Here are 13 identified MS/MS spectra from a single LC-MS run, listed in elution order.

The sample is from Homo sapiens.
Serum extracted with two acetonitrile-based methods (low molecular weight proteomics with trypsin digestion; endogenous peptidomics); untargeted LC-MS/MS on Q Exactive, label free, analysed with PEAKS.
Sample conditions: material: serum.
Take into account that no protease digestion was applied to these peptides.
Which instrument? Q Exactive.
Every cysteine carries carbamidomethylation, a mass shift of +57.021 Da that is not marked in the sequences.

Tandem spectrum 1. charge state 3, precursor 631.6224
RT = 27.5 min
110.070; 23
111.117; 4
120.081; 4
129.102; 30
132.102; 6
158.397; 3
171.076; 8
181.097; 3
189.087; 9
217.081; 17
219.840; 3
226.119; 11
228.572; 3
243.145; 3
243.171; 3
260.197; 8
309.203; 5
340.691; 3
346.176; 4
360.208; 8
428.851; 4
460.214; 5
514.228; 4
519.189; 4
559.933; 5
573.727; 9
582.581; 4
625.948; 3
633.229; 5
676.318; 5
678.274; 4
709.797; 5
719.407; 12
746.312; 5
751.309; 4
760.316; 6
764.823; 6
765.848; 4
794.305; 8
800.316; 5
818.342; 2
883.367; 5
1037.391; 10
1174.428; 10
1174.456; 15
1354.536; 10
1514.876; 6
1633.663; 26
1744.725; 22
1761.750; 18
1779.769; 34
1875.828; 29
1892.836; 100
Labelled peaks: 132.10: y1; 260.20: y2; 719.41: y6; 360.21: y6(2+); 676.32: y11(2+); 217.08: b2; 794.31: b7; 1037.39: b9; 1174.46: b10; 760.32: b13(2+); 1633.66: b14; 1761.75: b15; 243.17: y2-NH3; 1354.54: b12-H2O; 678.27: b12-NH3(2+); 751.31: b13-H2O(2+); 1744.73: b15-NH3; 189.09: a2; 625.95: p-NH3(3+); 243.15: int(NK); 346.18: int(PTF); 110.07: imm H; 120.08: imm F
Suggested sequence: TDTSHHDQDHPTFNKI
Reliability: 99%
Molecular formula: C80H117N25O29; Calculated mass: 1891.8449 Da; Residues the ladder does not order: T1-D2, T3-H5, H6-D7, Q8-D9, P11-F13

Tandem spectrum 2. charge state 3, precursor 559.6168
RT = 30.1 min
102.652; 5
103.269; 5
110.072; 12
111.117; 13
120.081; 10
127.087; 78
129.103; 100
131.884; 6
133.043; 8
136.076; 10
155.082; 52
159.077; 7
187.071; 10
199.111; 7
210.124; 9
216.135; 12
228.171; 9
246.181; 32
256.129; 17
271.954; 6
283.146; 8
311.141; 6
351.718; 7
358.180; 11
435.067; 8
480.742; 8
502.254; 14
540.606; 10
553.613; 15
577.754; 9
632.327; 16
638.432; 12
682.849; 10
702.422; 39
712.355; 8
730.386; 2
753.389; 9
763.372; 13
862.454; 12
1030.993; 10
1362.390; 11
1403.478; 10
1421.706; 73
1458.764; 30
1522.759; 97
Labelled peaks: 246.18: y2; 702.42: y6; 351.72: y6(2+); 862.45: y7; 632.33: y11(2+); 682.85: y12(2+); 1421.71: y13; 1522.76: y14; 540.61: y15(3+); 155.08: b2; 256.13: b3; 228.17: y2-H2O; 1458.76: y14-CH4SO; 127.09: a2; 553.61: p-H2O(3+); 159.08: int(TG); 187.07: int(GE); 216.14: int(SK); 358.18: int(PLM[Oxidation]); 133.04: imm C(cam)
Suggested sequence: GPTGTGESKCPLM[Oxidation]VKV
Reliability: 90%
Molecular formula: C70H121N19O24S2; Calculated mass: 1675.8273 Da; Residues the ladder does not order: G6-K9, P11-V14, K15-V16

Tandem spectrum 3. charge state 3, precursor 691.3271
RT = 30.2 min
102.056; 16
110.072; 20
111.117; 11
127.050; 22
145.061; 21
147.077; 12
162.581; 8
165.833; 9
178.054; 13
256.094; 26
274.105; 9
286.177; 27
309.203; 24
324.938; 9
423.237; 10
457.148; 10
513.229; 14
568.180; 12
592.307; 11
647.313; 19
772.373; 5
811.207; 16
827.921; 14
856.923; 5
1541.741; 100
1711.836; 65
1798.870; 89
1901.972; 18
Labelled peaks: 286.18: y3; 423.24: y4; 647.31: y6; 1541.74: y14; 827.92: y15(2+); 1711.84: y16; 1798.87: y17; 145.06: b2; 274.11: b3; 127.05: b2-H2O; 256.09: b3-H2O; 513.23: b6-H2O; 102.06: imm E; 110.07: imm H
Suggested sequence: GSESGIFTNTKESSSHHPGI
Reliability: 90%
Molecular formula: C87H134N26O33; Calculated mass: 2070.9607 Da; Residues the ladder does not order: G1-S2, F7-S14, S15-H16, P18-I20

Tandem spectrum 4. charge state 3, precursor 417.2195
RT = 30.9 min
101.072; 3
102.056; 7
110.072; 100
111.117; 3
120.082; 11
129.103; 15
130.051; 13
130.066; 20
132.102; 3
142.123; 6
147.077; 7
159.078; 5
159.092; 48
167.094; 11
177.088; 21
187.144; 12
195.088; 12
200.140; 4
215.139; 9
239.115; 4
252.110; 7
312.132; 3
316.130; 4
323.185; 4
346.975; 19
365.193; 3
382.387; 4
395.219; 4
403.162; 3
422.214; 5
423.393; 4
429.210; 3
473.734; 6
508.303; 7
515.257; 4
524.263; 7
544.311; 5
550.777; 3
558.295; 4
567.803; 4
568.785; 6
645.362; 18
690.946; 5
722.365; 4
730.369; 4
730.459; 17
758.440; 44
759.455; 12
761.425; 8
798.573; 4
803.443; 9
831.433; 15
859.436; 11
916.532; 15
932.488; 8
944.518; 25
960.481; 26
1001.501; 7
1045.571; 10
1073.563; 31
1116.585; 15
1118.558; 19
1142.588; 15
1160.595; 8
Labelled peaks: 177.09: y2; 568.79: y9(2+); 215.14: b2; 508.30: b4; 758.44: b6; 944.52: b7; 1073.56: b8; 1160.60: b9; 159.08: y2-H2O; 1118.56: y9-H2O; 1142.59: b9-H2O; 187.14: a2; 916.53: a7; 1045.57: a8; 239.12: int(TH); 316.13: int(WE); 403.16: int(WES); 544.31: int(HRIH); 102.06: imm E; 110.07: imm H; 159.09: imm W
Suggested sequence: ITHRIHWESA
Reliability: 95%
Molecular formula: C56H84N18O15; Calculated mass: 1248.6364 Da; Residues the ladder does not order: H3-R4, I5-H6

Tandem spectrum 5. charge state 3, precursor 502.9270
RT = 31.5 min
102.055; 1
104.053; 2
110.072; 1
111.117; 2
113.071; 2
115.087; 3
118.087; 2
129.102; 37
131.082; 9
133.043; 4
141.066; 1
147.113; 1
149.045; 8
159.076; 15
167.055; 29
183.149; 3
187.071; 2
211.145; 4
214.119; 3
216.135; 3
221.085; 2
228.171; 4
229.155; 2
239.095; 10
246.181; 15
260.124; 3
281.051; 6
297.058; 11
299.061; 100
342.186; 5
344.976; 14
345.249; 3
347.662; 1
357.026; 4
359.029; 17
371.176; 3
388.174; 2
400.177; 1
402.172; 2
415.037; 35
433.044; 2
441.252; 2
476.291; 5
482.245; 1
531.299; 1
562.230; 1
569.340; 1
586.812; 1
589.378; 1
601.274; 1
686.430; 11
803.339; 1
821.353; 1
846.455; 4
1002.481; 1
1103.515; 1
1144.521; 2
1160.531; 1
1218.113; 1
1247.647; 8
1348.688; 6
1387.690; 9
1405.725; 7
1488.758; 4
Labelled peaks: 118.09: y1; 246.18: y2; 345.25: y3; 476.29: y4; 589.38: y5; 686.43: y6; 846.46: y7; 531.30: y9(2+); 1247.65: y11; 1348.69: y12; 1405.73: y13; 159.08: b2; 260.12: b3; 821.35: b8; 228.17: y2-H2O; 229.16: y2-NH3; 586.81: y10-H2O(2+); 1387.69: y13-H2O; 141.07: b2-H2O; 803.34: b8-H2O; 402.17: b8-H2O(2+); 1144.52: b11-H2O; 131.08: a2; 342.19: int(PLM); 371.18: int(CPL); 441.25: int(PLMV); 102.06: imm E; 104.05: imm M; 133.04: imm C(cam)
Suggested sequence: TGTGESKCPLMVKV
Reliability: 99%
Molecular formula: C63H111N17O21S2; Calculated mass: 1505.7582 Da; Residues the ladder does not order: G4-E5, S6-K7

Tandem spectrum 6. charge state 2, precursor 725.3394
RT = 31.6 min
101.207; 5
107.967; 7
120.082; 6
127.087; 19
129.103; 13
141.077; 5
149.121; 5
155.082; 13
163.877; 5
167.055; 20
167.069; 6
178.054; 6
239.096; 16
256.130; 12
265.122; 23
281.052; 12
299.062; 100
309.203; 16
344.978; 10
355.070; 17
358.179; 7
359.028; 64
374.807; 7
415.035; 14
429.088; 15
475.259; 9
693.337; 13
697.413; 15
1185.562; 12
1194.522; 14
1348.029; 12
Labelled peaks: 265.12: y2; 475.26: y4; 155.08: b2; 256.13: b3; 1185.56: b12; 127.09: a2; 693.34: p-CH4SO(2+)
Suggested sequence: GPTGTGESKCPLM[Oxidation]V
Reliability: 90%
Molecular formula: C59H100N16O22S2; Calculated mass: 1448.6640 Da; Residues the ladder does not order: G1-P2, G4-C10, P11-L12, M13-V14

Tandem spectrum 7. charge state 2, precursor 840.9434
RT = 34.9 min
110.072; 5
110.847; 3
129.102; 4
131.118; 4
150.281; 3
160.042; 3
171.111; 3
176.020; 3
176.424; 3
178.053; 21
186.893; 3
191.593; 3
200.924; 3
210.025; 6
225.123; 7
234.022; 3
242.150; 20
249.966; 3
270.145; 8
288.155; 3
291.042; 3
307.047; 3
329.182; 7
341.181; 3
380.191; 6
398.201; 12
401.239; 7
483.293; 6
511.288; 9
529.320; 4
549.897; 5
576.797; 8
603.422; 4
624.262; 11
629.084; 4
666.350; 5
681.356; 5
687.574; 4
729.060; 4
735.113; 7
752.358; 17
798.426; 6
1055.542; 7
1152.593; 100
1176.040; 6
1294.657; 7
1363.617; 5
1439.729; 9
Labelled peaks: 401.24: y4; 798.43: y8; 1055.54: y11; 1152.59: y12; 576.80: y12(2+); 1439.73: y15; 242.15: b2; 329.18: b3; 225.12: b2-NH3; 398.20: b4-H2O; 511.29: b5-H2O; 666.35: b7-NH3; 270.15: int(SSL-H2O); 288.16: int(SSL); 341.18: int(PDK)
Suggested sequence: LQSSLPGAEGPDKPSVV
Reliability: 90%
Molecular formula: C73H121N19O26; Calculated mass: 1679.8730 Da; Residues the ladder does not order: L1-Q2, S4-L5, G7-E9, G10-K13, P14-V17

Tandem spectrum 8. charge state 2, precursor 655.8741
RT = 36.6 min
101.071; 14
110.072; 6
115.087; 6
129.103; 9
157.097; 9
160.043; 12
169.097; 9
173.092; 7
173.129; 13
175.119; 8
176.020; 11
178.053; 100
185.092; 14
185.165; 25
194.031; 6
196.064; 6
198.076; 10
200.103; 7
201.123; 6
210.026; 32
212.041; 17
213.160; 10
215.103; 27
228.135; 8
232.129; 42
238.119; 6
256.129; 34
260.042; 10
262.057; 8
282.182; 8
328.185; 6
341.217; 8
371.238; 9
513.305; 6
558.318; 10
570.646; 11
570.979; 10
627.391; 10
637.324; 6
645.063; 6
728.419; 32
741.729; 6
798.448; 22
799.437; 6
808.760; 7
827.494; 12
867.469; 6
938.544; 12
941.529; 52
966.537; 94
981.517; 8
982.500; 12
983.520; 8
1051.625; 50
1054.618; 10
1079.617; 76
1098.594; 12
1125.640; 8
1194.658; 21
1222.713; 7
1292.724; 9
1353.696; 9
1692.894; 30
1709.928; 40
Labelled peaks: 232.13: y2; 513.31: y5; 1098.59: y11; 213.16: b2; 328.19: b3; 798.45: b8; 966.54: b10; 1079.62: b11; 215.10: y2-NH3; 1194.66: y12-NH3; 185.17: a2; 938.54: a10; 1051.63: a11; 238.12: int(SPA-H2O); 256.13: int(SPA); 282.18: int(PAI)
Suggested sequence: VLDAVRGSPAINV
Reliability: 90%
Molecular formula: C57H99N17O18; Calculated mass: 1309.7354 Da; Residues the ladder does not order: V1-L2, A4-S8, P9-A10, N12-V13

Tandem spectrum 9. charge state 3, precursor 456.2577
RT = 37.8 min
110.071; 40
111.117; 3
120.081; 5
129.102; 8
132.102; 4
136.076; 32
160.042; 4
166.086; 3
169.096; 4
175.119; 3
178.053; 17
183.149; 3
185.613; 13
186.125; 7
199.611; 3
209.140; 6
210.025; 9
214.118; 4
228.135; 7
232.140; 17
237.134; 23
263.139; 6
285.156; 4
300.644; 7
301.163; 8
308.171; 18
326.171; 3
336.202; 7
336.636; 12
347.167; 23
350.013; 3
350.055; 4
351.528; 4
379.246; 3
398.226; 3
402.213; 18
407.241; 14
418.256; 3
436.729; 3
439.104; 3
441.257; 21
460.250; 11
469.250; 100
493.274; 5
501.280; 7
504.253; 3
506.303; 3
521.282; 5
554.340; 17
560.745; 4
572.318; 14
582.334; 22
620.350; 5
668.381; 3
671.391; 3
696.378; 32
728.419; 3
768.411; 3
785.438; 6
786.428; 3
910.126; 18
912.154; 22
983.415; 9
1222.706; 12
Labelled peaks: 166.09: y1; 402.21: y3; 501.28: y4; 572.32: y5; 671.39: y6; 336.20: y6(2+); 785.44: y7; 301.16: b3; 199.61: b4(2+); 469.25: b5; 582.33: b6; 696.38: b7; 398.23: b8(2+); 768.41: y7-NH3; 441.26: a5; 554.34: a6; 668.38: a7; 285.16: int(NVA); 308.17: int(AVH); 407.24: int(VAVH); 110.07: imm H; 120.08: imm F
Suggested sequence: RGSPAINVAVHVF
Reliability: 99%
Molecular formula: C62H99N19O16; Calculated mass: 1365.7517 Da; Residues the ladder does not order: R1-S3, H11-V12

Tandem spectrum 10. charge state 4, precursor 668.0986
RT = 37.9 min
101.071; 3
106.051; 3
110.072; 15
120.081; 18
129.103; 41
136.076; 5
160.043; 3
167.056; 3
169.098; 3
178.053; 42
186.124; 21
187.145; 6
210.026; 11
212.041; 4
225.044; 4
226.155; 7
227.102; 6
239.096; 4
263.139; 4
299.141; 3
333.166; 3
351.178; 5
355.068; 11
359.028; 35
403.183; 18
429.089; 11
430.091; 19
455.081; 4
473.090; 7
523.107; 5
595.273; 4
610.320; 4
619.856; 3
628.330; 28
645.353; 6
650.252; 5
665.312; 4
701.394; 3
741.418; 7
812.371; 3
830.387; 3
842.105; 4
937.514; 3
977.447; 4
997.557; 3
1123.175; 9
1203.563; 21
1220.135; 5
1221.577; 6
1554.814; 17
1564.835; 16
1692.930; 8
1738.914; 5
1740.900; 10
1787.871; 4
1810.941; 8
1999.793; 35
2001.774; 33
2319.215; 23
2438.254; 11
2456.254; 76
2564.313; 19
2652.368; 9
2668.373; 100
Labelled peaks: 106.05: y1; 403.18: y4; 628.33: y6; 741.42: y7; 997.56: y10; 619.86: y12(2+); 701.39: y13(2+); 1564.84: y14; 1692.93: y15; 2319.22: y21; 2456.25: y22; 351.18: b3; 830.39: b8; 977.45: b9; 2564.31: b23; 610.32: y6-H2O; 2438.25: y22-H2O; 1220.14: y22-NH3(2+); 333.17: b3-H2O; 665.31: b7-H2O; 812.37: b8-H2O; 186.12: a2; 101.07: imm Q; 110.07: imm H; 120.08: imm F; 136.08: imm Y
Suggested sequence: NVHSGSTFFKYYLQGAKIPKPEAS
Reliability: 99%
Molecular formula: C124H185N31O35; Calculated mass: 2668.3649 Da; Residues the ladder does not order: N1-V2, S4-F8, L13-Q14, G15-K17, P19-K20, P21-A23

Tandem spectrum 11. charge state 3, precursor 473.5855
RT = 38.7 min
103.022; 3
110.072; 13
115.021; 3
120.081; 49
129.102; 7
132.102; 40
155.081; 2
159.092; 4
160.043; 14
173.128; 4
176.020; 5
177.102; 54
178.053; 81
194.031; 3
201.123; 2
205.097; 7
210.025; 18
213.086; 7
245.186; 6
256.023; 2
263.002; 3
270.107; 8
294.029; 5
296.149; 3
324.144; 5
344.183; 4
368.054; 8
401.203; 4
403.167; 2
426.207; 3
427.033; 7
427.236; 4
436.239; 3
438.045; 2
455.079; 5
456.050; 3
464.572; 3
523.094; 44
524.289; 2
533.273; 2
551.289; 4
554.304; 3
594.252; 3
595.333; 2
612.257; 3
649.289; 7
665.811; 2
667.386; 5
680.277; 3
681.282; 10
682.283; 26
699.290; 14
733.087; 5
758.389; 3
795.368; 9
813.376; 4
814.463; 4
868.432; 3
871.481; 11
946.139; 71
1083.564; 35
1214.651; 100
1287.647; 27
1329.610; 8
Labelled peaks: 132.10: y1; 344.18: y3; 401.20: y4; 1214.65: y11; 205.10: b2; 758.39: b7; 871.48: b8; 436.24: b8(2+); 1287.65: b12; 427.24: b8-H2O(2+); 177.10: a2; 270.11: int(GPD); 426.21: int(PRGD); 554.30: int(PRGDK); 667.39: int(PRGDKL); 120.08: imm F
Suggested sequence: GFPRGDKLFGPDL
Reliability: 98%
Molecular formula: C66H99N17O18; Calculated mass: 1417.7354 Da; Residues the ladder does not order: G1-F2, P3-K7, P11-D12

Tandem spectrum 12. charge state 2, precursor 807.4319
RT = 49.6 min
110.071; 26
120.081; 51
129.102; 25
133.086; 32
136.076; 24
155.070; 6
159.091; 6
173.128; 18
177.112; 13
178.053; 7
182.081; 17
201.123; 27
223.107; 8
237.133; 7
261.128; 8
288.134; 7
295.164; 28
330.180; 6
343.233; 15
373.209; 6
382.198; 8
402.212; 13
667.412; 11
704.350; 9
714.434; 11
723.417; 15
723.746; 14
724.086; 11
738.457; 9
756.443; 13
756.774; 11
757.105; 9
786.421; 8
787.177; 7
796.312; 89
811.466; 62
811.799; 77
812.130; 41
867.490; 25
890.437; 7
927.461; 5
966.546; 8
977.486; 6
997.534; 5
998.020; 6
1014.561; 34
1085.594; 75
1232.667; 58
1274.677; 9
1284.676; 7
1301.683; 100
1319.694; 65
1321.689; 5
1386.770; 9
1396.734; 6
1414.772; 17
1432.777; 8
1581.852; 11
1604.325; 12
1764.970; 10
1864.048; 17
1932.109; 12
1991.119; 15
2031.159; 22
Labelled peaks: 182.08: y1; 295.16: y2; 382.20: y3; 343.23: b3; 667.41: b6; 867.49: b8; 1014.56: b9; 1085.59: b10; 1232.67: b11; 1319.69: b12; 1432.78: b13; 997.53: b9-NH3; 1301.68: b12-H2O; 1414.77: b13-H2O; 173.13: int(SL-CO); 201.12: int(SL); 120.08: imm F; 136.08: imm Y
Suggested sequence: KITPNLAEFAFSLY
Reliability: 99%
Molecular formula: C78H116N16O21; Calculated mass: 1612.8501 Da; Residues the ladder does not order: K1-T3, P4-L6, A7-E8

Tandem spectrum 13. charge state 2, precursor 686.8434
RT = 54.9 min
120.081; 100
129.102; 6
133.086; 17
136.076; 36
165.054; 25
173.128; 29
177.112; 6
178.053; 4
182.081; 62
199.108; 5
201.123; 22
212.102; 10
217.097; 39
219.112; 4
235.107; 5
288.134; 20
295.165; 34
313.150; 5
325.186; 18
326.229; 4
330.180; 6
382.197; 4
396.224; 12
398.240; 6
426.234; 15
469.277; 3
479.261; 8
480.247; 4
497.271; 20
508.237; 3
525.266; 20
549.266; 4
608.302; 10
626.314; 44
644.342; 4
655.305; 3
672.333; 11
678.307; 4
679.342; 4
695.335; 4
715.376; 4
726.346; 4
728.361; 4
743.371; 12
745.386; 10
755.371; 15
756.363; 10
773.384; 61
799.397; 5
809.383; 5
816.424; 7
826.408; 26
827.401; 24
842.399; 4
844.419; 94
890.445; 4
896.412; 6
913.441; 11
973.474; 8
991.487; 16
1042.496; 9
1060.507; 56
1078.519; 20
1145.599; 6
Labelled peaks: 182.08: y1; 295.17: y2; 382.20: y3; 199.11: b2; 313.15: b3; 426.23: b4; 497.27: b5; 626.31: b6; 773.38: b7; 844.42: b8; 991.49: b9; 1078.52: b10; 479.26: b5-H2O; 480.25: b5-NH3; 608.30: b6-H2O; 755.37: b7-H2O; 826.41: b8-H2O; 973.47: b9-H2O; 1060.51: b10-H2O; 398.24: a4; 469.28: a5; 745.39: a7; 816.42: a8; 173.13: int(SL-CO); 201.12: int(SL); 212.10: int(PN); 217.10: int(FS-H2O); 219.11: int(FA); 235.11: int(FS); 325.19: int(PNL); 396.22: int(PNLA); 525.27: int(PNLAE); 672.33: int(PNLAEF); 120.08: imm F; 136.08: imm Y
Suggested sequence: TPNLAEFAFSLY
Reliability: 99%
Molecular formula: C66H93N13O19; Calculated mass: 1371.6711 Da; Residues the ladder does not order: T1-P2